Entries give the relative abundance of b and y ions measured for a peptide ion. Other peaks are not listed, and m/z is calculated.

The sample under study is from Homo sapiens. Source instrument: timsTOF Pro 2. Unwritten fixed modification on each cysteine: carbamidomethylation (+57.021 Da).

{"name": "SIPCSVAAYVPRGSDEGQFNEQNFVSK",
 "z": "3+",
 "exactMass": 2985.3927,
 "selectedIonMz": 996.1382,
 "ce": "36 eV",
 "Mz": [201.1234,545.2388,644.3073,715.3444,780.8774,786.3815,937.9387,949.4448,969.9507,1019.4849,1048.5132,1101.0165,1136.5350,1393.6456],
 "rel": [100,52,85,71,70,63,96,22,62,52,41,65,49,47],
 "assignment": ["b(2)","b(5)","b(6)","b(7)","b(15)++","b(8)","b(18)++","b(9)","y(17)++","y(18)++","b(10)","y(19)++","y(20)++","y(25)++"]}

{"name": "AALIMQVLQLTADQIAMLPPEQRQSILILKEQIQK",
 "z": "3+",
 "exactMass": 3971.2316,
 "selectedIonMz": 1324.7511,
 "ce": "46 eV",
 "Mz": [628.3487,840.5012,968.5598,1024.5968,1081.6438,1302.7489,1566.8761],
 "rel": [75,53,60,100,81,76,61],
 "assignment": ["b(6)","b(8)","b(9)","y(17)++","b(10)","y(22)++","y(27)++"]}

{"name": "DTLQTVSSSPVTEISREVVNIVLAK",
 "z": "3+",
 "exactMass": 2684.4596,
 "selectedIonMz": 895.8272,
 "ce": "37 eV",
 "Mz": [330.1660,458.2245,559.2722,658.3406,745.3727,884.0223,927.5384,971.0544,1014.5704,1064.1046,1114.6284,1178.6577],
 "rel": [24,29,63,60,39,100,69,75,75,63,83,86],
 "assignment": ["b(3)","b(4)","b(5)","b(6)","b(7)","y(16)++","y(17)++","y(18)++","y(19)++","y(20)++","y(21)++","y(22)++"]}

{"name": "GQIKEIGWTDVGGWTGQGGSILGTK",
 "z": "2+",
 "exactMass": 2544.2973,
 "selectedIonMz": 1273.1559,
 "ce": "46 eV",
 "Mz": [305.1819,618.3821,669.3930,726.4145,1128.5684,1417.7434,1532.7704],
 "rel": [83,74,100,59,76,54,72],
 "assignment": ["y(3)","y(6)","b(6)","b(7)","b(10)","y(15)","y(16)"]}

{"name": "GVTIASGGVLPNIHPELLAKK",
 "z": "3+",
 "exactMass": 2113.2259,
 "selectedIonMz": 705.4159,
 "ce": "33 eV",
 "Mz": [258.1448,371.2289,442.2660,459.3289,586.3195,630.3771,643.3409,686.9192,742.4094,764.9641,771.9174,793.4749,798.5084,836.9908,872.5094,929.0515,935.5673,979.5753,1048.6514,1259.7471],
 "rel": [49,17,53,39,35,75,50,66,35,58,58,86,32,100,100,58,16,86,25,35],
 "assignment": ["b(3)","b(4)","b(5)","y(4)","b(7)","y(11)++","b(8)","y(12)++","b(9)","y(14)++","b(16)++","y(15)++","y(7)","y(16)++","y(17)++","y(18)++","y(8)","y(19)++","y(9)","y(11)"]}

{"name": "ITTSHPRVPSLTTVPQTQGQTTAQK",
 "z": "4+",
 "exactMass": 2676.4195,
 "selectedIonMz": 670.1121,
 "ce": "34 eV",
 "Mz": [403.2187,447.2562,495.2800,540.2776,545.7780,548.3038,594.3044,595.3380,676.3624,696.3857,733.3839,744.8863,745.9199,858.4756,861.4424,892.4999,962.4902,1076.5847,1090.5487,1187.6014,1290.7164,1490.8325],
 "rel": [31,32,33,42,54,31,52,48,31,54,79,34,100,35,22,32,24,14,20,12,18,14],
 "assignment": ["b(4)","y(4)","b(9)++","b(5)","y(10)++","y(5)","y(11)++","b(11)++","y(6)","b(13)++","y(7)","y(14)++","b(14)++","b(16)++","y(8)","b(8)","y(9)","b(10)","y(10)","y(11)","b(12)","b(14)"]}